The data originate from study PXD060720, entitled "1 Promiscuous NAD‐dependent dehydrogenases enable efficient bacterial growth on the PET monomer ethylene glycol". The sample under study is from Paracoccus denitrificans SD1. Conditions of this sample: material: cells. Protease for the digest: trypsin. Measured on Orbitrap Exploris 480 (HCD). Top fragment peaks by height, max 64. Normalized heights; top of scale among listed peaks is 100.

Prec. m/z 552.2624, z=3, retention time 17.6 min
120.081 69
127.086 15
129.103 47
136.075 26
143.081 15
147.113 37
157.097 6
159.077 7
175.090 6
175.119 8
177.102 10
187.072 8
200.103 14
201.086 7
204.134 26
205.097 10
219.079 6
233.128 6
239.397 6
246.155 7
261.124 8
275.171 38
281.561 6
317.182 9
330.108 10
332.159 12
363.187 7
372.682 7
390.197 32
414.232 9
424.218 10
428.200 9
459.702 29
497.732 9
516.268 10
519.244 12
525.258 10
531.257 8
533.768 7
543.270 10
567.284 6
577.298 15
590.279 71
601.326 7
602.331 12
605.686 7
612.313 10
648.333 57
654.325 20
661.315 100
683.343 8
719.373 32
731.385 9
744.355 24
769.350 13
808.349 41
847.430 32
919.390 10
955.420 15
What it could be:
* KSTPYAAQM[Oxidation]AAEDAGK (very high, 99%)
PTMs: oxidation on M9
Precursor mass error: -0.9 ppm
Share of listed intensity explained: 70%
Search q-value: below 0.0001
Protein match: Small ribosomal subunit protein uS11 (rpsK, A1B051)
Taxon: Paracoccus denitrificans
Measured neutral mass: 1653.765 Da
Peak identities:
y1 147.113
y2 204.134
y3 275.171
y4 390.197
y5 519.244
y6 590.279
y7 661.315
y8 808.349
b3 317.182
b4 414.232
b5 577.298
b6 648.333
b7 719.373
b8 847.430
b8++ 424.218
b9++ 497.732
y1-H2O 129.103
y8-CH4SO 744.355
y9-NH3 919.390
y9-H2O++ 459.702
internal-AA 143.081
internal-DA-CO 159.077
internal-DA 187.072
internal-AQ 200.103
internal-AE 201.086
internal-M[Oxidation]A 219.079
internal-PY-CO 233.128
internal-PY 261.124
internal-PYA 332.159
internal-PYAAQ 531.257
imm Y 136.075